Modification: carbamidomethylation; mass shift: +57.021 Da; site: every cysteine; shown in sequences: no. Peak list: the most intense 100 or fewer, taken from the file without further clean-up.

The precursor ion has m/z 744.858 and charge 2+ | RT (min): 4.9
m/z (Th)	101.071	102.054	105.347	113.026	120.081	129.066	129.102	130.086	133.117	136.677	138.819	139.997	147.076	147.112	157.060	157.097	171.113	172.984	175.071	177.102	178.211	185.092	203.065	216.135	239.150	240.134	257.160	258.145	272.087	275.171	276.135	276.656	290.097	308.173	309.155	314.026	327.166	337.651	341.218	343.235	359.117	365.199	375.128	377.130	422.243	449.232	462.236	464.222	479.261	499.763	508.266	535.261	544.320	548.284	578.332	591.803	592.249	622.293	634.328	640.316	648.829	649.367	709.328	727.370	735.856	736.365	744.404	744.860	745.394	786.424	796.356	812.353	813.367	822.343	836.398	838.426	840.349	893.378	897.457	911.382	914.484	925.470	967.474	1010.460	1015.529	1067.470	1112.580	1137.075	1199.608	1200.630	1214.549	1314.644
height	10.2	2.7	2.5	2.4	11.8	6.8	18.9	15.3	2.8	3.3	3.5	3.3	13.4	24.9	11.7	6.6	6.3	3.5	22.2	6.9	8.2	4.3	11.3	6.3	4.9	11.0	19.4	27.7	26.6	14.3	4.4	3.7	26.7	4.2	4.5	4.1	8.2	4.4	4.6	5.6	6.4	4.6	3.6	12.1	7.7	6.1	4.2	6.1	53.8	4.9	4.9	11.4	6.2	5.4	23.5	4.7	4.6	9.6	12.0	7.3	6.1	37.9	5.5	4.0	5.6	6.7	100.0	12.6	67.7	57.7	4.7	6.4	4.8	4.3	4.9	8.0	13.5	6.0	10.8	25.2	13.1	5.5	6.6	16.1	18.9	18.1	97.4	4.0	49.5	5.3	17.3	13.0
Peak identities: [(147.112, "y1 +K"), (275.171, "y2 +Q"), (422.243, "y3 +F"), (479.261, "y4 +G"), (578.332, "y5 +V"), (649.367, "y6 +A"), (786.424, "y7 +H"), (914.484, "y8 +Q"), (1015.529, "y9 +T"), (508.266, "y9^2"), (1112.580, "y10 +P"), (1199.608, "y11 +S"), (1314.644, "y12 +D"), (175.071, "b2 +SS"), (290.097, "b3 +D"), (377.130, "b4 +S"), (840.349, "b8"), (911.382, "b9 +A"), (1010.460, "b10 +V"), (1067.470, "b11 +G"), (1214.549, "b12 +F"), (129.102, "y1-H2O"), (130.086, "y1-NH3"), (257.160, "y2-H2O"), (258.145, "y2-NH3"), (462.236, "y4-NH3"), (897.457, "y8-NH3"), (449.232, "y8-NH3^2"), (548.284, "y10-NH3^2"), (591.803, "y11-NH3^2"), (157.060, "b2-H2O"), (272.087, "b3-H2O"), (359.117, "b4-H2O"), (822.343, "b8-H2O"), (893.378, "b9-H2O"), (147.076, "a2"), (812.353, "a8"), (735.856, "precursor-H2O^2"), (744.860, "precursor^2"), (157.097, "int(VG)"), (171.113, "int(AV)"), (185.092, "int(SP)"), (203.065, "int(SD)"), (276.135, "int(FQ)"), (308.173, "int(HAV)"), (309.155, "int(PTQ-H2O)"), (327.166, "int(PTQ)"), (464.222, "int(PTQH)"), (535.261, "int(PTQHA)"), (634.328, "int(PTQHAV)"), (101.071, "immonium Q"), (120.081, "immonium F")]
Possible sequences:
1. SSDSPTQHAVGFQK: 0.99
Modifications: none | Elemental formula: C63H97N19O23 | Share of listed intensity explained: 71% | Bond coverage: 12 of 13 | Order taken from the database: none

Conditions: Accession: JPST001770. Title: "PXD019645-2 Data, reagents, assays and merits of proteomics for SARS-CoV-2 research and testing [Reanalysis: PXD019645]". The digest was prepared with trypsin. The instrument in this experiment was Orbitrap Fusion Lumos.